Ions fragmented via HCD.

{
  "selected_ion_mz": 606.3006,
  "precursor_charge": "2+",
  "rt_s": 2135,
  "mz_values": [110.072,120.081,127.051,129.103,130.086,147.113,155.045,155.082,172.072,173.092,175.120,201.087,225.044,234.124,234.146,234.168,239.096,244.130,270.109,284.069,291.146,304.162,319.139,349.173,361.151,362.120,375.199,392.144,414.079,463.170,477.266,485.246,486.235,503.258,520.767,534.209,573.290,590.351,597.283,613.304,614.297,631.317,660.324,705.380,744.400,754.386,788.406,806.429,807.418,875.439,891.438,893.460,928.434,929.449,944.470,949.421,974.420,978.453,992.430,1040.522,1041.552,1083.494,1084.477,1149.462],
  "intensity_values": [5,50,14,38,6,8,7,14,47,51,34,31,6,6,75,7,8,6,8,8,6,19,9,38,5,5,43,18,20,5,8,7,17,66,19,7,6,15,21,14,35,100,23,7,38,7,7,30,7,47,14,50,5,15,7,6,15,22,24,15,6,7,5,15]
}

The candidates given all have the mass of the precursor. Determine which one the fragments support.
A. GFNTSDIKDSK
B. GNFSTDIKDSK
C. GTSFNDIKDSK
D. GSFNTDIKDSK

B.

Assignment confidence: 99%
Peak labels: 120.081 (imm F); 129.103 (y1-H2O); 130.086 (y1-NH3); 147.113 (y1); 155.045 (b2-NH3); 172.072 (b2); 234.146 (y2); 291.146 (a3); 319.139 (b3); 349.173 (y3); 477.266 (y4); 520.767 (y9^2+); 590.351 (y5); 705.380 (y6); 788.406 (y7-H2O); 806.429 (y7); 875.439 (y8-H2O); 893.460 (y8); 978.453 (b9); 1040.522 (y9)